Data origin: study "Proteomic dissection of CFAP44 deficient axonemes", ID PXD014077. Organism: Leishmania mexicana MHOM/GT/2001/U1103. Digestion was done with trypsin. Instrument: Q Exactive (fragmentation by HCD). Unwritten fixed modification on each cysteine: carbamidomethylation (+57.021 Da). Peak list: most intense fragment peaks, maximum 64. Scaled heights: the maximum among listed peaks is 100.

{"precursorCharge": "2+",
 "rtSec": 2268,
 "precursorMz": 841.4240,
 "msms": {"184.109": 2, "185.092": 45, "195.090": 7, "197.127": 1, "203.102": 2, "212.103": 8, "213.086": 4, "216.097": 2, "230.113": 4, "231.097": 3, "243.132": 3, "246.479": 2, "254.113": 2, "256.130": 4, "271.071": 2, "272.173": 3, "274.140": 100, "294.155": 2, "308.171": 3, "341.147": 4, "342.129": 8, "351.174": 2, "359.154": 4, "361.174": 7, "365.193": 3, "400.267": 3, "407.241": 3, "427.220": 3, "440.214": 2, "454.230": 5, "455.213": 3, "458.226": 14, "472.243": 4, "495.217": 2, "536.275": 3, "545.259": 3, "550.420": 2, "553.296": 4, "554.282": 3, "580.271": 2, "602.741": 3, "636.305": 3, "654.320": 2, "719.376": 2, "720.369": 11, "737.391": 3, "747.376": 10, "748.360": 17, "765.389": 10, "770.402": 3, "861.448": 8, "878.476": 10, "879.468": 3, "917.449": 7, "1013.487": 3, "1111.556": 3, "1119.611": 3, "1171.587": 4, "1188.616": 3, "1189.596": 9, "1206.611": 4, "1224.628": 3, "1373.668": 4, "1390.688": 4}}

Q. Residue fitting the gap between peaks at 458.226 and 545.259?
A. Observed difference: 87.033. Matching residue: serine (S). Residue mass: 87.032.

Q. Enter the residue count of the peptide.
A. It contains 17 residues.

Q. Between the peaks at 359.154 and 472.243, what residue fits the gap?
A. Gap of 113.089 observed, consistent with residue mass 113.084 for leucine or isoleucine (L/I).

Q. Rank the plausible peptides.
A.
1. QTELVGHIGTTSPSPSA, very strong, 99%

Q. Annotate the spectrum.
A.
y3 274.140
SP internal 185.092
b7-NH3 748.360
y5 458.226
b8 878.476
b7 765.389
b7-H2O 747.376
b8-NH3 861.448
b2-H2O 212.103
b3-NH3 342.129
y4 361.174
y10 917.449
GH internal 195.090
b4-H2O 454.230
b2 230.113
b12-H2O 1206.611
b3-H2O 341.147
b5-H2O 553.296
b3 359.154
y3-H2O 256.130
b14-H2O 1390.688
b2-NH3 213.086
b4 472.243
b12 1224.628
LVGH internal 407.241
b4-NH3 455.213
EL internal 243.132
GHI internal 308.171
b5-NH3 554.282
y12 1111.556
a7 737.391
GHIG internal 365.193
y6 545.259
TE internal 231.097
y5-H2O 440.214
VGH internal 294.155
TT internal 203.102

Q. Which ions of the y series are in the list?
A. y3, y4, y5, y6, y10 and y12.

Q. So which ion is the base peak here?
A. The annotation at m/z 274.140 is y3, which stands for the last 3 residues (PSA), charge 1+.